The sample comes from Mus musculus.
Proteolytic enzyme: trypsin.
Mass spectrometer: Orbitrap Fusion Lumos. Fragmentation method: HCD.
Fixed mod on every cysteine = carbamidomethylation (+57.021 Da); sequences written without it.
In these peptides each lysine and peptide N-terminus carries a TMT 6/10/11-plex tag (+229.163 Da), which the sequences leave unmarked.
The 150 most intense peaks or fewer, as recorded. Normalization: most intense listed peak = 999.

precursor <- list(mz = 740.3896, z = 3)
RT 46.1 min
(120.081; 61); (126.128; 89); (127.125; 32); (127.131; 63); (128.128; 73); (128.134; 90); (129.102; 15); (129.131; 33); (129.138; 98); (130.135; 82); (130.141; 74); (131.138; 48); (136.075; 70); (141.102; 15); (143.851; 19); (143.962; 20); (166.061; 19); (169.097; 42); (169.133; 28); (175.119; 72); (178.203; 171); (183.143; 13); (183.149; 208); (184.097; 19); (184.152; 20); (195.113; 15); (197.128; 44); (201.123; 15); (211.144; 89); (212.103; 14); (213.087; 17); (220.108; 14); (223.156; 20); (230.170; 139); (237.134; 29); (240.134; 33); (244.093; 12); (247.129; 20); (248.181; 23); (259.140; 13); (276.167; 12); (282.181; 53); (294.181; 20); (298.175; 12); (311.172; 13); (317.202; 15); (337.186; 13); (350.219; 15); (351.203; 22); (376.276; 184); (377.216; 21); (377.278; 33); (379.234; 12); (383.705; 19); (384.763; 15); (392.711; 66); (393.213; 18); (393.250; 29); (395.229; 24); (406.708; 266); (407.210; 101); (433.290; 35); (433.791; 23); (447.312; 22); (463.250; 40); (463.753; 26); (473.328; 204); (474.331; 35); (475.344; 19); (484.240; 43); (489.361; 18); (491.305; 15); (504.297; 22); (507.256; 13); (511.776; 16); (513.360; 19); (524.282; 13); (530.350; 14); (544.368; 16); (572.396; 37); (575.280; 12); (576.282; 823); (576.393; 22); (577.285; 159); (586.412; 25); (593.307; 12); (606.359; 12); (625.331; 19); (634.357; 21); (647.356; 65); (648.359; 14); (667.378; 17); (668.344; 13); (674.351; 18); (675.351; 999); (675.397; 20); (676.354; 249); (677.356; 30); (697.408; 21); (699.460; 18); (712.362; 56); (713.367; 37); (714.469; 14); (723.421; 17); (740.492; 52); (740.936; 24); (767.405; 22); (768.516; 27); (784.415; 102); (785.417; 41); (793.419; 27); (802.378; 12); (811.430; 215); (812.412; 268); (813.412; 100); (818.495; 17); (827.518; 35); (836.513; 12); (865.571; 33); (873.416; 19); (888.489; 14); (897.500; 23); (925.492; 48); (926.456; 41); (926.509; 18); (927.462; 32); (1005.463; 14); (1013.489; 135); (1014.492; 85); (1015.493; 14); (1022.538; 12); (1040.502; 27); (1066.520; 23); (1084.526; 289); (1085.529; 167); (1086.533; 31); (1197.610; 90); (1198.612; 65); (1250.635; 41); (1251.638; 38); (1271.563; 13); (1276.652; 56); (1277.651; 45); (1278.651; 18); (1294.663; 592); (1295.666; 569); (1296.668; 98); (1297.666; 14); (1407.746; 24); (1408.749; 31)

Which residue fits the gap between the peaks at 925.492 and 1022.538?
Difference 97.046, in line with proline (P) (residue mass 97.053).

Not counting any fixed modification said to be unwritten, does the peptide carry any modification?
No.

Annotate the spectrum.
175.119 y1+ +R | 276.167 y2+ +T | 377.216 y3+ +T | 524.282 y4+ +F | 625.331 y5+ +T | 712.362 y6+ +S | 811.430 y7+ +V | 926.456 y8+ +D | 1013.489 y9+ +S | 1084.526 y10+ +A | 1197.610 y11+ +I | 1294.663 y12+ +P | 1407.746 y13+ +L | 317.202 b1+ +S | 576.282 b4+ +SGD | 675.351 b5+ +V | 812.412 b6+ +H | 406.708 b6++ | 925.492 b7+ +L | 463.250 b7++ | 1022.538 b8+ +P | 511.776 b8++ | 647.356 b11++ +IAS | 259.140 y2-NH3+ | 793.419 y7-H2O+ | 1066.520 y10-H2O+ | 1276.652 y12-H2O+ | 784.415 a6+ | 897.500 a7+ | 183.149 int. LP-CO | 211.144 int. LP | 237.134 int. VH | 282.181 int. PIA | 350.219 int. VHL | 484.240 int. PIASD | 120.081 F immonium | 230.170 whole tag | 126.128 tag reporter | 127.125 tag reporter | 127.131 tag reporter | 128.128 tag reporter | 128.134 tag reporter | 129.131 tag reporter | 129.138 tag reporter | 130.135 tag reporter | 130.141 tag reporter | 131.138 tag reporter | 184.152 int. LP-CO M+1 | 407.210 b6++ M+1 | 463.753 b7++ M+1 | 577.285 b4+ M+1 | 676.354 b5+ M+1 | 677.356 b5+ M+2 | 713.367 y6+ M+1 | 785.417 a6+ M+1 | 813.412 b6+ M+1 | 927.462 y8+ M+1 | 1014.492 y9+ M+1 | 1015.493 y9+ M+2 | 1085.529 y10+ M+1 | 1086.533 y10+ M+2 | 1198.612 y11+ M+1 | 1277.651 y12-H2O+ M+1 | 1278.651 y12-H2O+ M+2 | 1295.666 y12+ M+1 | 1296.668 y12+ M+2 | 1297.666 y12+ M+3 | 1408.749 y13+ M+1

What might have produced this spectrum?
SSGDVHLPIASDVSTFTTR
Posterior probability: 0.99
Lower-ranked matches: n/a

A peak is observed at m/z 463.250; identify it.
At m/z 463.250 the ion is b7++, which denotes the first 7 residues (SSGDVHL), charge 2+.

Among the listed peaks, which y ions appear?
y1, y2, y3, y4, y5, y6, y7, y8, y9, y10, y11, y12 and y13.

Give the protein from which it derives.
Phosphatidylinositol-binding clathrin assembly protein (Picalm, Q7M6Y3), residues 443 to 461.